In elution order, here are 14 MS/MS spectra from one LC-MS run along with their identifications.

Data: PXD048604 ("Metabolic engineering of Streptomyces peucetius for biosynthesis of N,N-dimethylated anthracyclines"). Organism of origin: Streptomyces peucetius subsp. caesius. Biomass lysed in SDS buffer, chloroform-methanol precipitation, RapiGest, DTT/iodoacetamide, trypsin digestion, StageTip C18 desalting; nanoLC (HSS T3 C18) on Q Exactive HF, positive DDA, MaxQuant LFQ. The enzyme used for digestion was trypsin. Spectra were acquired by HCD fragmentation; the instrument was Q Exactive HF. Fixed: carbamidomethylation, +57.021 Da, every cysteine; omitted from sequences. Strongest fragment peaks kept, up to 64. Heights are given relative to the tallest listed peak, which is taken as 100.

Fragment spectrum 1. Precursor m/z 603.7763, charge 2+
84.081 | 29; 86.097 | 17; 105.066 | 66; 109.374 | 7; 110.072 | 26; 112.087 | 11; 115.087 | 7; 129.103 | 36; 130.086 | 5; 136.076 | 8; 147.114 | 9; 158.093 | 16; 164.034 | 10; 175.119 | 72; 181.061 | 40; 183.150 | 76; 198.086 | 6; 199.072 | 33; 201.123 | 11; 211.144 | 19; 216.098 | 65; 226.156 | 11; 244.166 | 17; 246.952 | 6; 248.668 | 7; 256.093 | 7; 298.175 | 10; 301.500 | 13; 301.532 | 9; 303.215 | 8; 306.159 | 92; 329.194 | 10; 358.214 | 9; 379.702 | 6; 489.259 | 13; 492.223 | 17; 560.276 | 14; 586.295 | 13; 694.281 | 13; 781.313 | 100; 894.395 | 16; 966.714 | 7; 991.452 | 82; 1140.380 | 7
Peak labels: 175.119: y(1) +R; 306.159: y(2) +M; 492.223: y(4) +AD; 694.281: y(6) +SD; 781.313: y(7) +S; 894.395: y(8) +I; 991.452: y(9) +P; 216.098: b(2) +SQ; 158.093: y(1)-NH3; 198.086: b(2)-H2O; 199.072: b(2)-NH3; 183.150: int PI-CO; 201.123: int IS; 211.144: int PI; 298.175: int PIS; 86.097: imm. L/I; 112.087: imm. R-NH3
Sequence: SQPISSDADMR
Confidence: 0.99
Calculated monoisotopic mass: 1205.5347 Da
Precursor error: +2.8 ppm
Species: Streptomyces peucetius
Precursor neutral mass: 1205.538 Da

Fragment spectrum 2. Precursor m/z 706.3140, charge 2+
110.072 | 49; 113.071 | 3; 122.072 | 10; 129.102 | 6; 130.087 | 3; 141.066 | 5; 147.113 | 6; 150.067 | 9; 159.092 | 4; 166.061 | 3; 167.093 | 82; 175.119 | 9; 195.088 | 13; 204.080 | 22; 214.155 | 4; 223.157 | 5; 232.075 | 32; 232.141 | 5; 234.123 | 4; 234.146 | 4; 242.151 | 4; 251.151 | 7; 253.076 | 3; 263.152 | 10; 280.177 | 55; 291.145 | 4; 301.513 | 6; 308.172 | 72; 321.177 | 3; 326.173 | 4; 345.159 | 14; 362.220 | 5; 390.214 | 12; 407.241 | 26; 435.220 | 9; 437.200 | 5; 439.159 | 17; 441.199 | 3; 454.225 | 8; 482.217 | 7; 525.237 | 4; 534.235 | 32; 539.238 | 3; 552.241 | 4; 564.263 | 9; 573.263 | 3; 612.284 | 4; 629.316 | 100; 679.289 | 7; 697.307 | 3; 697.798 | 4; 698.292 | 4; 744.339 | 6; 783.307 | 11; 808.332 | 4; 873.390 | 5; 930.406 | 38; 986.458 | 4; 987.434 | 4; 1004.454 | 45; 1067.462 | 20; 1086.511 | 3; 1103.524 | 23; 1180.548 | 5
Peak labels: 175.119: y(1) +R; 232.141: y(2) +G; 629.316: y(5) +PNW; 744.339: y(6) +D; 873.390: y(7) +E; 437.200: y(7)^2; 930.406: y(8) +G; 1067.462: y(9) +H; 534.235: y(9)^2; 1180.548: y(10) +I; 232.075: b(2) +CA; 345.159: b(3) +I; 482.217: b(4) +H; 539.238: b(5) +G; 783.307: b(7) +ED; 612.284: y(5)-NH3; 204.080: a(2); 454.225: a(4); 697.307: parent-H2O^2; 697.798: parent-NH3^2; 167.093: int HG-CO; 195.088: int HG; 223.157: int IH-CO; 251.151: int IH; 308.172: int IHG; 439.159: int HGED; 110.072: imm. H; 159.092: imm. W
Sequence: CAIHGEDPNWGR
Confidence: 0.98
Calculated monoisotopic mass: 1410.6099 Da
Precursor error: +2.5 ppm
Precursor neutral mass: 1410.613 Da

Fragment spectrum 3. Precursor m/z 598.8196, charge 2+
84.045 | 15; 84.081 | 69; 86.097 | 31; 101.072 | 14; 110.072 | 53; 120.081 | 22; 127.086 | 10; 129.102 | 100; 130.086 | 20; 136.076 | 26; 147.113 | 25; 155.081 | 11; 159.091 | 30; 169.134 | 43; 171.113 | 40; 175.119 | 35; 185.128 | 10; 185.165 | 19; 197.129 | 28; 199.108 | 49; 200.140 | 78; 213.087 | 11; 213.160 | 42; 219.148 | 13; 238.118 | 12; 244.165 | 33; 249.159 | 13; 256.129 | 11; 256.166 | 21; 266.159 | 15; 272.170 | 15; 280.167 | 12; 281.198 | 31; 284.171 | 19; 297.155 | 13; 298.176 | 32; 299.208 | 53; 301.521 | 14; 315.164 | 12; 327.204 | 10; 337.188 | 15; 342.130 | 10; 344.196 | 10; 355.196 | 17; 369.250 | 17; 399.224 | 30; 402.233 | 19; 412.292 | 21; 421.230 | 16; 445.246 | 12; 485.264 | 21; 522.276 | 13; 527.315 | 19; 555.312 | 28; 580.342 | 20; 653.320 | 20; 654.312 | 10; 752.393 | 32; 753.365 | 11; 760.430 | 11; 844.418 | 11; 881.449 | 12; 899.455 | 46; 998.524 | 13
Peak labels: 147.113: y(1) +K; 284.171: y(2) +H; 421.230: y(3) +H; 522.276: y(4) +T; 653.320: y(5) +M; 752.393: y(6) +V; 899.455: y(7) +F; 998.524: y(8) +V; 199.108: b(2) +TP; 298.176: b(3) +V; 445.246: b(4) +F; 129.102: y(1)-H2O; 130.086: y(1)-NH3; 266.159: y(2)-H2O; 881.449: y(7)-H2O; 280.167: b(3)-H2O; 171.113: a(2); 344.196: int PVF; 84.081: imm. K-NH3; 110.072: imm. H; 120.081: imm. F
Sequence: TPVFVMTHHK
Confidence: 0.99
Calculated monoisotopic mass: 1195.6172 Da
Precursor error: +6.2 ppm
Precursor neutral mass: 1195.625 Da

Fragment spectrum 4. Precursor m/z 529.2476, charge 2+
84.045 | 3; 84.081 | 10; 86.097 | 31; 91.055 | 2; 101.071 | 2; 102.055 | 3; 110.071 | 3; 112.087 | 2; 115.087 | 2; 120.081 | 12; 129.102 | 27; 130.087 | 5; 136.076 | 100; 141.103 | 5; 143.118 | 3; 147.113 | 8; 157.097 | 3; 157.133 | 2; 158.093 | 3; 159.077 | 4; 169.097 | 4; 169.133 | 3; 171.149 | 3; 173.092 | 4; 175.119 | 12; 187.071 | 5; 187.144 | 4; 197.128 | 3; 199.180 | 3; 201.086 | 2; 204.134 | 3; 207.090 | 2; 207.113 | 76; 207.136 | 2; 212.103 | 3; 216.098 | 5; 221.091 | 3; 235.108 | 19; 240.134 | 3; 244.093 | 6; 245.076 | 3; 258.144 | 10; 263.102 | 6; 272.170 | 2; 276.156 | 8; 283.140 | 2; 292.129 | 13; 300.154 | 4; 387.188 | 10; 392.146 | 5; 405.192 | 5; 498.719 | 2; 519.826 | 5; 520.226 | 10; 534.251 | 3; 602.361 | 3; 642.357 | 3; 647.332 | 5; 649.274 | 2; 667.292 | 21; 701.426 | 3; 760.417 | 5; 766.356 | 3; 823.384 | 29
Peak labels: 147.113: y(1) +K; 276.156: y(2) +E; 520.226: y(4) +DE; 667.292: y(5) +F; 766.356: y(6) +V; 823.384: y(7) +G; 235.108: b(2) +AY; 292.129: b(3) +G; 129.102: y(1)-H2O; 130.087: y(1)-NH3; 258.144: y(2)-H2O; 387.188: y(3)-H2O; 207.113: a(2); 157.097: int GV; 221.091: int YG; 245.076: int DE; 263.102: int FD; 392.146: int FDE; 84.045: imm. E-H2O; 84.081: imm. K-NH3; 102.055: imm. E; 120.081: imm. F; 136.076: imm. Y
Sequence: AYGVFDEEK
Confidence: 0.99
Calculated monoisotopic mass: 1056.4764 Da
Precursor error: +4.0 ppm
Species: Streptomyces peucetius
Precursor neutral mass: 1056.481 Da

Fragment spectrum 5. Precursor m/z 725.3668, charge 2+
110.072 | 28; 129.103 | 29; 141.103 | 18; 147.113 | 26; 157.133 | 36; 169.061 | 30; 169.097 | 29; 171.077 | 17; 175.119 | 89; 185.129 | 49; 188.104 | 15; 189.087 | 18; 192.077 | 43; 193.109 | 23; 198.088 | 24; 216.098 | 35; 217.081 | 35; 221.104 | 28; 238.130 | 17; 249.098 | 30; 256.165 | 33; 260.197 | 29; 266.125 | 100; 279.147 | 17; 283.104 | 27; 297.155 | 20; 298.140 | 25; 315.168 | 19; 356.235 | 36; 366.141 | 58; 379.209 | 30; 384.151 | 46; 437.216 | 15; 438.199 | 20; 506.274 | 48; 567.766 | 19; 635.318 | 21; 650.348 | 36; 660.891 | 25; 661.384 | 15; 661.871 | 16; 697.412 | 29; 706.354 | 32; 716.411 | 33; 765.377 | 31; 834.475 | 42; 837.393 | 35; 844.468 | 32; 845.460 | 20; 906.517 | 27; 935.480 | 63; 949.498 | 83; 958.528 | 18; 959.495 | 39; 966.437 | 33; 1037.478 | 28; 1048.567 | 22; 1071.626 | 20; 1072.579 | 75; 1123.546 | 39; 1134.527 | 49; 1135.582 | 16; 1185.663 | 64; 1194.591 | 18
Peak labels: 147.113: y(1) +K; 260.197: y(2) +L; 834.475: y(8); 949.498: y(9) +D; 1048.567: y(10) +V; 129.103: y(1)-H2O; 169.061: b(2)-H2O; 283.104: b(3)-H2O; 384.151: b(4)-H2O
Sequence: EGNTVDGSGPYILK
Confidence: 0.90
Calculated monoisotopic mass: 1448.7147 Da
Precursor error: +3.0 ppm
Precursor neutral mass: 1448.719 Da
Probable second peptide in the scan: SETPAEMAEPSFR/2 at m/z 726.33, with 175.119: y(1); 217.081: b(2); 506.274: y(4); 635.318: y(5); 706.354: y(6); 837.393: y(7); 966.437: y(8); 1037.478: y(9); 1134.527: y(10)

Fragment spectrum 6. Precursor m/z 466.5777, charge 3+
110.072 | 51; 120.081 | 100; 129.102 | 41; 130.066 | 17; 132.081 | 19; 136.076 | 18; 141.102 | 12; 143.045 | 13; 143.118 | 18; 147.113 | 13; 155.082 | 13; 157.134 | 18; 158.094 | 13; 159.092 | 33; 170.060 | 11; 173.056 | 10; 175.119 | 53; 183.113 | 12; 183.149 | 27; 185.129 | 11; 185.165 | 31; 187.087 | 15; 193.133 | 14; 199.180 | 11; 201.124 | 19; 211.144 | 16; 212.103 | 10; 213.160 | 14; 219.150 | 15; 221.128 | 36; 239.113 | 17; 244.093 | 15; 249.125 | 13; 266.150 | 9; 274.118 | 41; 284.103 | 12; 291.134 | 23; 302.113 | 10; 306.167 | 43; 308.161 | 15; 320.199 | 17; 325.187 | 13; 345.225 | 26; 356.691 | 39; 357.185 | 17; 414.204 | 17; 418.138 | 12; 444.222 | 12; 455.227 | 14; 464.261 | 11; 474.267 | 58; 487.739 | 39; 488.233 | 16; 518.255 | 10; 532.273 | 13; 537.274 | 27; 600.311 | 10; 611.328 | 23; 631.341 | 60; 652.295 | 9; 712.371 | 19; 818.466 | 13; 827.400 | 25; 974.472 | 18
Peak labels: 175.119: y(1) +R; 345.225: y(3) +LG; 474.267: y(4) +E; 611.328: y(5) +H; 306.167: y(5)^2; 712.371: y(6) +T; 356.691: y(6)^2; 827.400: y(7) +D; 414.204: y(7)^2; 974.472: y(8) +F; 487.739: y(8)^2; 537.274: y(9)^2 +V; 212.103: b(2) +NP; 325.187: b(3) +L; 158.094: y(1)-NH3; 308.161: b(3)-NH3; 183.149: int PL-CO; 185.165: int LV-CO; 211.144: int PL; 213.160: int LV; 239.113: int TH; 110.072: imm. H; 120.081: imm. F
Sequence: NPLVFDTHELGR
Confidence: 0.99
Calculated monoisotopic mass: 1396.7099 Da
Precursor error: +1.0 ppm
Species: Streptomyces peucetius
Precursor neutral mass: 1396.711 Da

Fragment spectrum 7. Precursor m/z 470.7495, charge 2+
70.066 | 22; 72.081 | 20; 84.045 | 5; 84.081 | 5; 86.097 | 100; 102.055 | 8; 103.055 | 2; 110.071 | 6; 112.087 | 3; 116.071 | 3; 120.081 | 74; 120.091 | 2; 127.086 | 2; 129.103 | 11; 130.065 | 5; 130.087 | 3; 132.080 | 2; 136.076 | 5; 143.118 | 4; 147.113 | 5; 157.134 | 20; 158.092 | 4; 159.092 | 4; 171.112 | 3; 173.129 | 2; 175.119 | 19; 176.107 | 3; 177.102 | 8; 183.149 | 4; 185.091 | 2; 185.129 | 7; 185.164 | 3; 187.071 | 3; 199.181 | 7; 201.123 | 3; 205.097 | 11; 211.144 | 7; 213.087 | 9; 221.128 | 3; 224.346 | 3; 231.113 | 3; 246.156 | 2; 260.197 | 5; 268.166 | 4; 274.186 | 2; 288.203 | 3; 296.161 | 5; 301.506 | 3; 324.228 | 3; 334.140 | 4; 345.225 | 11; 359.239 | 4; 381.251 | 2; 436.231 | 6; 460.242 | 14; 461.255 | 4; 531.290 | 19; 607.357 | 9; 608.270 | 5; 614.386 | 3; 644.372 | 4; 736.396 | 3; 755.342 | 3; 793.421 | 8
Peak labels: 175.119: y(1) +R; 288.203: y(2) +L; 359.239: y(3) +A; 607.357: y(5) +FT; 736.396: y(6) +E; 793.421: y(7) +G; 205.097: b(2) +FG; 334.140: b(3) +E; 158.092: y(1)-NH3; 177.102: a(2); 157.134: int AL-CO; 185.129: int AL; 187.071: int GE; 84.045: imm. E-H2O; 86.097: imm. L/I; 102.055: imm. E; 112.087: imm. R-NH3; 120.081: imm. F
Sequence: FGEFTALR
Confidence: 0.99
Calculated monoisotopic mass: 939.4814 Da
Precursor error: +3.2 ppm
Precursor neutral mass: 939.484 Da

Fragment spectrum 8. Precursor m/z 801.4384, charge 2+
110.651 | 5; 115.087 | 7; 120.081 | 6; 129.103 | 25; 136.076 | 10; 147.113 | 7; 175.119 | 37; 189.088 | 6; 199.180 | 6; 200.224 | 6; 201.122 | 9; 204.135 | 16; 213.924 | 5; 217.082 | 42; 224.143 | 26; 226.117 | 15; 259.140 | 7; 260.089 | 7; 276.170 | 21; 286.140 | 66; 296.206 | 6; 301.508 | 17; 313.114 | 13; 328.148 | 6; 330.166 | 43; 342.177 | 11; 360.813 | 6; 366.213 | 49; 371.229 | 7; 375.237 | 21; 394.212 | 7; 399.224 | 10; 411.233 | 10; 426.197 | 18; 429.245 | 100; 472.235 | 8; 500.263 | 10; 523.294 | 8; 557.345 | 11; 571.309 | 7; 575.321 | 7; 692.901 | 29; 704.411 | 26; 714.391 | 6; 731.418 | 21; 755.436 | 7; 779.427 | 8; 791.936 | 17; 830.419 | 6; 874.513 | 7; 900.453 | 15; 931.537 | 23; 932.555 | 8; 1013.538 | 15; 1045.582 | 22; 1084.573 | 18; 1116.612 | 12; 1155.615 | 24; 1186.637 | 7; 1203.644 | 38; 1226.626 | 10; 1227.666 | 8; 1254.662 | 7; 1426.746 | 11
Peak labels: 147.113: y(1) +K; 204.135: y(2) +G; 429.245: y(4) +PQ; 557.345: y(5) +K; 704.411: y(6) +F; 874.513: y(8) +GI; 931.537: y(9) +G; 1045.582: y(10) +N; 523.294: y(10)^2; 1116.612: y(11) +A; 1203.644: y(12) +S; 286.140: b(3) +GDL; 399.224: b(4) +L; 129.103: y(1)-H2O; 411.233: y(4)-H2O; 1155.615: b(12)-H2O; 371.229: a(4); 342.177: int NGGI; 120.081: imm. F
Sequence: GDLLSANGGIFKPQGK
Confidence: 0.99
Calculated monoisotopic mass: 1600.8573 Da
Precursor error: +3.1 ppm
Species: Streptomyces peucetius
Precursor neutral mass: 1600.862 Da
Probable second peptide in the scan: SELVAALADRAEVTR/2 at m/z 800.94, with 175.119: y(1); 217.082: b(2); 330.166: b(3); 375.237: y(3); 571.309: b(6); 731.418: y(6); 1426.746: b(14)

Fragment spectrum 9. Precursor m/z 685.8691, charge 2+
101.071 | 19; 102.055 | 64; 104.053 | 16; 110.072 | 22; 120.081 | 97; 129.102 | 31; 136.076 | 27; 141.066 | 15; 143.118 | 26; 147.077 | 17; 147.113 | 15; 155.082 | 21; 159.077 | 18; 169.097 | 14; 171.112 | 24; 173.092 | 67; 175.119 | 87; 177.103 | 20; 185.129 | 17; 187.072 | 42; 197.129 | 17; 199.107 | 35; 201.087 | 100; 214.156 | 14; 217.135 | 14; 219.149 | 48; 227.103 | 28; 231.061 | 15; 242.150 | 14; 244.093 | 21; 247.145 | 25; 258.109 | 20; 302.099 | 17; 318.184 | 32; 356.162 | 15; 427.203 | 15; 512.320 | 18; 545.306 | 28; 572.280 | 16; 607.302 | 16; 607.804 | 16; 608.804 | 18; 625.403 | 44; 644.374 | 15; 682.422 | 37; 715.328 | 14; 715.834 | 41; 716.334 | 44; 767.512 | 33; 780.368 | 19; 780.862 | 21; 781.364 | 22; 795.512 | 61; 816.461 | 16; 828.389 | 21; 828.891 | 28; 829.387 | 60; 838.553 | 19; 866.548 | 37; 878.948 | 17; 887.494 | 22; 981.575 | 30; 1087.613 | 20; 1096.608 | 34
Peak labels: 147.077: y(2) +GA; 512.320: b(4); 625.403: b(5) +L; 682.422: b(6) +G; 795.512: b(7) +L; 866.548: b(8) +A; 981.575: b(9) +D; 1096.608: b(10) +D; 258.109: y(3)-NH3; 767.512: a(7); 838.553: a(8); 101.071: imm. Q; 102.055: imm. E
Sequence: IRELLGLADDQGA
Confidence: 0.99
Calculated monoisotopic mass: 1369.7201 Da
Precursor error: +2.6 ppm
Precursor neutral mass: 1369.724 Da
Probable second peptide in the scan: AEVPFCGHATVATAVALGER/3 at m/z 686.01, with 175.119: y(1); 201.087: b(2); 545.306: y(5); 644.374: y(6); 816.461: y(8); 887.494: y(9); 1087.613: y(11)

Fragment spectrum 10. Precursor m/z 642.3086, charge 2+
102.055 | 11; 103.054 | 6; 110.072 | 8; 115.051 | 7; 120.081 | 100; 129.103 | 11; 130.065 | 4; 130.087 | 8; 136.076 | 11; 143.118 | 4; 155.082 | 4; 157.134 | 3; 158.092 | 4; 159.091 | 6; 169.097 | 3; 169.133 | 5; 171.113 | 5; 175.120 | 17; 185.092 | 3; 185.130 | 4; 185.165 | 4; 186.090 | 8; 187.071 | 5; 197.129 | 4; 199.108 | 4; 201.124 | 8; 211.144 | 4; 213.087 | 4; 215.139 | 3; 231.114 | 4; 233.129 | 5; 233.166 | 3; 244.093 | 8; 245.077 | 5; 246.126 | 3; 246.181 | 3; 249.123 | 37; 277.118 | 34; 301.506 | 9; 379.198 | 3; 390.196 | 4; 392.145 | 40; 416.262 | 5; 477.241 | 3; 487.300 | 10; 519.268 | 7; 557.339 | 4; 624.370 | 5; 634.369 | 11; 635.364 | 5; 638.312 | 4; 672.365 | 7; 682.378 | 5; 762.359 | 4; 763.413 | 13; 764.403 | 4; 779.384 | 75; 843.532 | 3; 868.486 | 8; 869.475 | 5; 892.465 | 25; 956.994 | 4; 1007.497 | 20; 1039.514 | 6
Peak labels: 175.120: y(1) +R; 519.268: y(4) +SAW; 779.384: y(6) +PY; 390.196: y(6)^2; 892.465: y(7) +L; 1007.497: y(8) +D; 277.118: b(2) +FE; 392.145: b(3) +D; 158.092: y(1)-NH3; 762.359: y(6)-NH3; 249.123: a(2); 211.144: int LP; 245.077: int ED; 102.055: imm. E; 120.081: imm. F; 136.076: imm. Y; 159.091: imm. W
Sequence: FEDLPYSAWR
Confidence: 0.99
Calculated monoisotopic mass: 1282.5982 Da
Precursor error: +3.4 ppm
Precursor neutral mass: 1282.603 Da

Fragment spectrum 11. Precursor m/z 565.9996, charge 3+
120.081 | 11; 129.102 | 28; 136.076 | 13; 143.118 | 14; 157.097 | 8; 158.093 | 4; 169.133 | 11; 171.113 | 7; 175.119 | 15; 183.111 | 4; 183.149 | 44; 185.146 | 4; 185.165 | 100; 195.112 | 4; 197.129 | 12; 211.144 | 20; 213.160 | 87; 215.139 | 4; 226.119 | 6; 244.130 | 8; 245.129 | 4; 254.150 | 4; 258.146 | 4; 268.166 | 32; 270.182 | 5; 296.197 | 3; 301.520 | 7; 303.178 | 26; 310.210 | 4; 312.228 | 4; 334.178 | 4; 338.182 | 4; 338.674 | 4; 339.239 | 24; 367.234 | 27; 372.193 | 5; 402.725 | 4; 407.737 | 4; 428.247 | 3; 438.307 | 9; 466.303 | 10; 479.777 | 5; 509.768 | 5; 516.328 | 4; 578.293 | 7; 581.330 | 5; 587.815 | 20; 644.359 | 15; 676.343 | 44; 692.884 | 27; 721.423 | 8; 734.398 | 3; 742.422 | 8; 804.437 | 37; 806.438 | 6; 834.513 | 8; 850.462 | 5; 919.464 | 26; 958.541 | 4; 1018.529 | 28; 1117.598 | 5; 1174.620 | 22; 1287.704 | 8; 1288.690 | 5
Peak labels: 175.119: y(1) +R; 303.178: y(2) +Q; 676.343: y(5) +PFE; 338.674: y(5)^2; 804.437: y(6) +K; 402.725: y(6)^2; 919.464: y(7) +D; 1018.529: y(8) +V; 509.768: y(8)^2; 1117.598: y(9) +V; 1174.620: y(10) +G; 587.815: y(10)^2; 1287.704: y(11) +L; 644.359: y(11)^2; 692.884: y(12)^2 +P; 742.422: y(13)^2 +V; 213.160: b(2) +LV; 312.228: b(3) +V; 158.093: y(1)-NH3; 185.165: a(2); 129.102: int GV-CO; 143.118: int LG-CO; 157.097: int GV; 169.133: int VP-CO; 171.113: int LG; 183.149: int PL-CO; 197.129: int VP; 211.144: int PL; 244.130: int DK; 245.129: int PF; 268.166: int PLG; 270.182: int LGV; 296.197: int VVP; 367.234: int VPLG; 466.303: int PLGVV; 581.330: int PLGVVD; 120.081: imm. F
Sequence: LVVPLGVVDKPFEQR
Confidence: 0.99
Calculated monoisotopic mass: 1694.9719 Da
Precursor error: +3.0 ppm
Species: Streptomyces peucetius
Precursor neutral mass: 1694.977 Da

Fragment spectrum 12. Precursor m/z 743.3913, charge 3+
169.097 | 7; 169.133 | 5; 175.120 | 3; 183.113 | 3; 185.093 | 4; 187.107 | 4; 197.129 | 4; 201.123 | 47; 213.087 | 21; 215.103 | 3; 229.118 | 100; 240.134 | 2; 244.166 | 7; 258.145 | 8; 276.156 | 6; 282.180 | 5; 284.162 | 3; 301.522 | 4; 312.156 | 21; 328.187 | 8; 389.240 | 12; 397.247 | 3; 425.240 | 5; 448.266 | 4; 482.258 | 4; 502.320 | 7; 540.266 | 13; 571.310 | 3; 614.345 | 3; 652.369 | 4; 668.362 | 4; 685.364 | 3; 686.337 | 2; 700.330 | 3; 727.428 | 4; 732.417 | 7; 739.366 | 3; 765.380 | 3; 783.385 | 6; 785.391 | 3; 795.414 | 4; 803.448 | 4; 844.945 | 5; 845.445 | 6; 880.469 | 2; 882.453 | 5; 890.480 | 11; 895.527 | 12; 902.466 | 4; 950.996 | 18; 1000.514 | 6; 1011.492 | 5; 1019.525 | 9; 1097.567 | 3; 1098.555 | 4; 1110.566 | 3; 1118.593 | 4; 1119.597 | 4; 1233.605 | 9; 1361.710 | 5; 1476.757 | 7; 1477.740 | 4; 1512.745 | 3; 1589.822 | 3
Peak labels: 276.156: y(2) +EK; 389.240: y(3) +L; 502.320: y(4) +I; 732.417: y(6) +TE; 803.448: y(7) +A; 890.480: y(8) +S; 1019.525: y(9) +E; 1118.593: y(10) +V; 1233.605: y(11) +D; 1361.710: y(12) +K; 1476.757: y(13) +D; 1589.822: y(14) +L; 795.414: y(14)^2; 844.945: y(15)^2 +V; 902.466: y(16)^2 +D; 950.996: y(17)^2 +P; 1000.514: y(18)^2 +V; 229.118: b(2) +VE; 328.187: b(3) +V; 425.240: b(4) +P; 540.266: b(5) +D; 1110.566: b(10); 258.145: y(2)-H2O; 614.345: y(5)-NH3; 201.123: a(2); 397.247: a(4); 169.133: int VP-CO; 185.093: int PD-CO; 187.107: int DV-CO; 197.129: int VP; 213.087: int PD; 215.103: int DV; 312.156: int VPD; 668.362: int PDVLDK; 845.445: y(15)^2 13C; 1119.597: y(10) 13C
Sequence: VEVPDVLDKDVESATEILEK
Confidence: 0.99
Calculated monoisotopic mass: 2227.1471 Da
Precursor error: +2.2 ppm
Precursor neutral mass: 2227.152 Da

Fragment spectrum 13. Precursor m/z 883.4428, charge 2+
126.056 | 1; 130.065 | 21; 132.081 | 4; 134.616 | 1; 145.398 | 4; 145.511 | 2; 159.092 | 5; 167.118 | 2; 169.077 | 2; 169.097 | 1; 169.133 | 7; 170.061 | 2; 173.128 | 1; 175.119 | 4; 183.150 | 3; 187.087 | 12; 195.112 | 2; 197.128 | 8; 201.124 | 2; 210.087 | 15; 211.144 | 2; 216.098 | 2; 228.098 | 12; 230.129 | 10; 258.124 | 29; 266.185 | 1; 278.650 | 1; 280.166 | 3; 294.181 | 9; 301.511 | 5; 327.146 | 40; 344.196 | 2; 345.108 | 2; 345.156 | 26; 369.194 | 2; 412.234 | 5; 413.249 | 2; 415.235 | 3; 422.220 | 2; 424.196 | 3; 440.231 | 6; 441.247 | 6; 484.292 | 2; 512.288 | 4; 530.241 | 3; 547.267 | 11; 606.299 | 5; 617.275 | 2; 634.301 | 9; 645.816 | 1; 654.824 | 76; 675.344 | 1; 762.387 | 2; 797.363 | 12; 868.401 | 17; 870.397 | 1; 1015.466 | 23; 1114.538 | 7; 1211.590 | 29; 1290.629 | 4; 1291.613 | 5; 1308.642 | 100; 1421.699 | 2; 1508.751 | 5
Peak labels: 175.119: y(1) +R; 547.267: y(5); 634.301: y(6) +S; 797.363: y(7) +Y; 868.401: y(8) +A; 1015.466: y(9) +F; 1114.538: y(10) +V; 1211.590: y(11) +P; 606.299: y(11)^2; 1308.642: y(12) +P; 654.824: y(12)^2; 1508.751: y(14) +SL; 258.124: b(2) +AW; 345.156: b(3) +S; 530.241: y(5)-NH3; 617.275: y(6)-NH3; 1290.629: y(12)-H2O; 1291.613: y(12)-NH3; 645.816: y(12)-H2O^2; 327.146: b(3)-H2O; 440.231: b(4)-H2O; 230.129: a(2); 167.118: int PP-CO; 169.133: int PV-CO; 173.128: int SL-CO; 183.150: int LP-CO; 195.112: int PP; 197.128: int PV; 201.124: int SL; 211.144: int LP; 294.181: int PPV; 344.196: int PVF; 415.235: int PVFA; 512.288: int PPVFA; 159.092: imm. W
Sequence: AWSLPPVFAYSPGAM[Oxidation]R
Confidence: 0.98
Calculated monoisotopic mass: 1764.8658 Da
Precursor error: +3.0 ppm
Precursor neutral mass: 1764.871 Da

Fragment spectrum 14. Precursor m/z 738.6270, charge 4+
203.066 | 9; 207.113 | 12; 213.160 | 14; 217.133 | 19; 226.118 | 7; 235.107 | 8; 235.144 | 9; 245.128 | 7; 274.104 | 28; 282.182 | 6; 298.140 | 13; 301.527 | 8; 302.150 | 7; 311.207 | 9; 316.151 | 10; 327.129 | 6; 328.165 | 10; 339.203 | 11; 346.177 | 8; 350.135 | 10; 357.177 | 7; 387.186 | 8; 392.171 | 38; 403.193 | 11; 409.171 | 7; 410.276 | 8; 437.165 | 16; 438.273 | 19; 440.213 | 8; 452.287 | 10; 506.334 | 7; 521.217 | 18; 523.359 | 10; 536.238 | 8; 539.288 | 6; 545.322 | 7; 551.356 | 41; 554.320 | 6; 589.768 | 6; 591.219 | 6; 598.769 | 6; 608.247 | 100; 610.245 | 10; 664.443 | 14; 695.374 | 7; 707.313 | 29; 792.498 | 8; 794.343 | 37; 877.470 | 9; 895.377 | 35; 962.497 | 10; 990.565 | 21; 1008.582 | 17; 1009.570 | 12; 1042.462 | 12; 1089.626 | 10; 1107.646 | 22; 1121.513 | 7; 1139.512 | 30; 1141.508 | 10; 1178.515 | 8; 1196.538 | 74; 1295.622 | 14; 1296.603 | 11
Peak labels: 392.171: y(3) +GCR; 521.217: y(4) +E; 608.247: y(5) +S; 707.313: y(6) +V; 794.343: y(7) +S; 895.377: y(8) +T; 1042.462: y(9) +F; 1139.512: y(10) +P; 1196.538: y(11) +G; 598.769: y(11)^2; 1295.622: y(12) +V; 213.160: b(2) +IV; 438.273: b(5) +GPA; 551.356: b(6) +I; 664.443: b(7) +I; 792.498: b(9) +GA; 1008.582: b(11) +DT; 1107.646: b(12) +V; 591.219: y(5)-NH3; 1121.513: y(10)-H2O; 1178.515: y(11)-H2O; 589.768: y(11)-H2O^2; 990.565: b(11)-H2O; 1089.626: b(12)-H2O; 410.276: a(5); 523.359: a(6); 203.066: int SD; 207.113: int AY-CO; 217.133: int PF-CO; 226.118: int GPA; 235.107: int AY; 245.128: int PF; 274.104: int SDA; 282.182: int PAI; 298.140: int DTV-H2O; 302.150: int GPF; 316.151: int DTV; 328.165: int PFT-H2O; 339.203: int GPAI; 346.177: int PFT; 350.135: int DAY; 357.177: int IGAD; 387.186: int ADTV; 437.165: int SDAY; 452.287: int PAIIG
Sequence: IVGPAIIGADTVISDAYVGPFTSVSEGCR
Confidence: 0.99
Calculated monoisotopic mass: 2950.4746 Da
Precursor error: +1.4 ppm
Precursor neutral mass: 2950.479 Da